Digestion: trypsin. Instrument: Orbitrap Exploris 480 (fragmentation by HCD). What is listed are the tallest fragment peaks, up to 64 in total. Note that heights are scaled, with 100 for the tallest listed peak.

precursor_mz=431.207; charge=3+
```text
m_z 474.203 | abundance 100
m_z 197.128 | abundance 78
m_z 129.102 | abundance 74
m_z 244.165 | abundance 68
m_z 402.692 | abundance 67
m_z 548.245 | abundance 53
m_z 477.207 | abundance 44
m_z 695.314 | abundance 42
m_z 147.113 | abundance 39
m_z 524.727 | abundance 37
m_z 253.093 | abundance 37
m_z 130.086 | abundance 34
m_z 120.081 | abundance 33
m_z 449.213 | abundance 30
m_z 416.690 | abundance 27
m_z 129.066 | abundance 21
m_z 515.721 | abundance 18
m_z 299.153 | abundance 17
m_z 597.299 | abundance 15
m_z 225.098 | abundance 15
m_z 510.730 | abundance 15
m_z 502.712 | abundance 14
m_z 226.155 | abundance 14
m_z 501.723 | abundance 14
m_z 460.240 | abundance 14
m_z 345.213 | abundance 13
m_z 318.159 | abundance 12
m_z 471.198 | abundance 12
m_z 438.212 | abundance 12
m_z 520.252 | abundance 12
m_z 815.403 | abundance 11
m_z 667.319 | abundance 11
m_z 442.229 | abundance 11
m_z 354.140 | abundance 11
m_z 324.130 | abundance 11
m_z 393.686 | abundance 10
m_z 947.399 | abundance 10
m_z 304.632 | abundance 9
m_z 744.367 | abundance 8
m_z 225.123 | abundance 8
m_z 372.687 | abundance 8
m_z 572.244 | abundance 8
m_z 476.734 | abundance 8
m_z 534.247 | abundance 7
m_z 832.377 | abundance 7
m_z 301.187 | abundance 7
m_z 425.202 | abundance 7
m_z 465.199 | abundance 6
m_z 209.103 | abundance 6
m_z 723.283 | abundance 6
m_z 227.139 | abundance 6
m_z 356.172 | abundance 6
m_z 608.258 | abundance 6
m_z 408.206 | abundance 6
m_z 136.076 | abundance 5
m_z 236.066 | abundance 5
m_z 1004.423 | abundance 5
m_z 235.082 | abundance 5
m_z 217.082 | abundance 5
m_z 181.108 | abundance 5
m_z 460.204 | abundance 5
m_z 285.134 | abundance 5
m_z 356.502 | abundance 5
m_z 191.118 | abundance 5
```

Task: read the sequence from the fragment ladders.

The precursor ion (m/z 431.207, charge 3+) has a neutral mass of 1290.599 Da.

y-ion ladder, read starting at the C-terminus, from H2O plus a proton (19.018):
y1 147.113: +128.095 = K
y2 244.165: +97.052 = P
y3 345.213: +101.048 = T
y4 460.240: +115.027 = D
y5 597.299: +137.059 = H
y6 744.367: +147.068 = F
y7 815.403: +71.036 = A
Beyond the last y ion, up to the whole peptide (MH+): 476.20 = an unassigned stretch

From the N-terminus, the b series, with one proton (1.007) as its origin:
b(n) 225.123: +224.116 = an unassigned stretch
b(n) 477.207: +252.084 = a gap that fits D + H (order open)
b(n) 548.245: +71.038 = A
b(n) 695.314: +147.069 = F
b(n) 832.377: +137.063 = H
b(n) 947.399: +115.022 = D
Interval from the last b ion to the full peptide (MH+ less H2O): 326.20 = an unassigned stretch

Putting the steps together: [224.116 Da][252.084 Da]AFHDTPK. This is not a full sequence.

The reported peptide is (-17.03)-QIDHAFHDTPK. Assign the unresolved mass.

Gap 224.116 -> (-17.03)-QI (224.116)
Gap 252.084 -> DH (252.086)
The whole peptide comes to 1290.599 Da, against 1290.599 measured.

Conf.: firm
Explained peaks: 120.081 is imm F; 129.102 is y1-H2O; 130.086 is y1-NH3; 147.113 is y1; 181.108 is internal-HA-CO; 197.128 is a2; 209.103 is internal-HA; 217.082 is internal-DT; 225.098 is internal-DH-CO; 225.123 is b2; 226.155 is y2-H2O; 227.139 is y2-NH3; 244.165 is y2; 253.093 is internal-DH; 285.134 is internal-FH; 299.153 is y5++; 318.159 is y8+++; 324.130 is internal-DHA; 345.213 is y3; 354.140 is internal-HDT; 356.172 is internal-HAF; 356.502 is y9+++; 372.687 is y6++; 408.206 is y7++; 416.690 is b7++; 425.202 is parent-H2O+++; 442.229 is y4-H2O; 449.213 is a4; 460.240 is y4; 465.199 is b8-H2O++; 471.198 is internal-DHAF; 474.203 is b8++; 476.734 is y8++; 477.207 is b4; 515.721 is b9-H2O++; 520.252 is a5; 524.727 is b9++; 534.247 is y9++; 548.245 is b5; 597.299 is y5; 667.319 is a6; 695.314 is b6; 744.367 is y6; 815.403 is y7; 832.377 is b7; 947.399 is b8